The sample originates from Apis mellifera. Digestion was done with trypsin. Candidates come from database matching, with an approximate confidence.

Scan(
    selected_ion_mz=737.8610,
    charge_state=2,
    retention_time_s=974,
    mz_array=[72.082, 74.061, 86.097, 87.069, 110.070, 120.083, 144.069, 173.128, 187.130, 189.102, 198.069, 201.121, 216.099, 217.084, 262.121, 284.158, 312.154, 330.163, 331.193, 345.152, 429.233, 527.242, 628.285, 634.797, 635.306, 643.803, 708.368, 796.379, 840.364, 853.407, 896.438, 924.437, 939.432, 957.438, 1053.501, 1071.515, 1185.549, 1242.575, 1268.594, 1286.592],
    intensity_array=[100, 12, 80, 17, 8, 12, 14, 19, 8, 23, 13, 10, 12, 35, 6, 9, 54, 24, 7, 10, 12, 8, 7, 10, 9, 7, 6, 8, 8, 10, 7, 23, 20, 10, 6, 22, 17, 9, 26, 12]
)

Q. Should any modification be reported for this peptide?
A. None to report.

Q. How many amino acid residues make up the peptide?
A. 14 residues in total.

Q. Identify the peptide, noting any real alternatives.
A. DTIVETHGAFNTVA [near certain]

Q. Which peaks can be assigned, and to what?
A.
b2 217.084
b3 330.163
b4 429.233
b7 796.379
b8 853.407
b9 924.437
b10 1071.515
b11 1185.549
b12 1286.592
b12(2+) 643.803
b3-H2O 312.154
b10-H2O 1053.501
b10-H2O(2+) 527.242
b12-H2O 1268.594
b12-H2O(2+) 634.797
a9 896.438
internal-TV-CO 173.128
internal-TV 201.121
internal-NT 216.099
internal-FN 262.121
immonium V 72.082
immonium T 74.061
immonium L/I 86.097
immonium H 110.070
immonium F 120.083
b12-H2O(2+) isotope 635.306

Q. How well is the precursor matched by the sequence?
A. From the calculated m/z, 737.8623, an error of -1.7 ppm follows.

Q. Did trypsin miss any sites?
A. None were missed.

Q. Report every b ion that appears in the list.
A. b2, b3, b4, b7, b8, b9, b10, b11 and b12.

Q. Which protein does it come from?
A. fumarate hydratase (LOC724321, A0A7M7MPS0), residues 319 to 332.